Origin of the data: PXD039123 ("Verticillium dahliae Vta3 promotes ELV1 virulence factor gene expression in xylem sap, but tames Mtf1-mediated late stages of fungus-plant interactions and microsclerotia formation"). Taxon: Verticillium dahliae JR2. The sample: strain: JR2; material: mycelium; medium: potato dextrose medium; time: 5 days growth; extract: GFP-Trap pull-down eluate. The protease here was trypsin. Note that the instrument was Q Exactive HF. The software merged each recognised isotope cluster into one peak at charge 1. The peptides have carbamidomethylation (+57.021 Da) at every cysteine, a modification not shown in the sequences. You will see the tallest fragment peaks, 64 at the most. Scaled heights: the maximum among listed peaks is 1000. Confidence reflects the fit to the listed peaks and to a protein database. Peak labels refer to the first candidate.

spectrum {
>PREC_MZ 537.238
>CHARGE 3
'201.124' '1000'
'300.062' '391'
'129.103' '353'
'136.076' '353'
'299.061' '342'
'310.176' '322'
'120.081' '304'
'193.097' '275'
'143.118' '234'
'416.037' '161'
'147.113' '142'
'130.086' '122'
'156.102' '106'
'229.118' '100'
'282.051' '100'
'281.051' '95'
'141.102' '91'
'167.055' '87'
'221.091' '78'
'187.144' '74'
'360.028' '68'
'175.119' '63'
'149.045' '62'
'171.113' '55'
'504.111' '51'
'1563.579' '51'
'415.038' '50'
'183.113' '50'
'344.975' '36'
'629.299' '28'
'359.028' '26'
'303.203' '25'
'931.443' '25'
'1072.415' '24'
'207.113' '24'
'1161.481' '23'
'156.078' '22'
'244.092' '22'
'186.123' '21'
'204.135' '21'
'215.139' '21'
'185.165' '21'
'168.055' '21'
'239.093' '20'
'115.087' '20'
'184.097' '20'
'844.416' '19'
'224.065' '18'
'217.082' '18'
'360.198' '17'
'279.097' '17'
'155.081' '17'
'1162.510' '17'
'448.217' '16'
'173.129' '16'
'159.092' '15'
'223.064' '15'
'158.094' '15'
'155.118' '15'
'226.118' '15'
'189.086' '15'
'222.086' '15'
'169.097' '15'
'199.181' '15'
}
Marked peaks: 147.113 -> y1; 310.176 -> y2; 629.299 -> y5; 844.416 -> y7; 931.443 -> y8; 229.118 -> b2; 129.103 -> y1-H2O; 130.086 -> y1-NH3; 201.124 -> a2; 143.118 -> internal IG-CO; 171.113 -> internal IG; 186.123 -> internal KG; 193.097 -> internal GY-CO; 221.091 -> internal GY; 279.097 -> internal YD; 448.217 -> internal KGFD; 120.081 -> immonium F; 136.076 -> immonium Y
Proposed sequence: DIGYDDSSKGFDYK (0.90)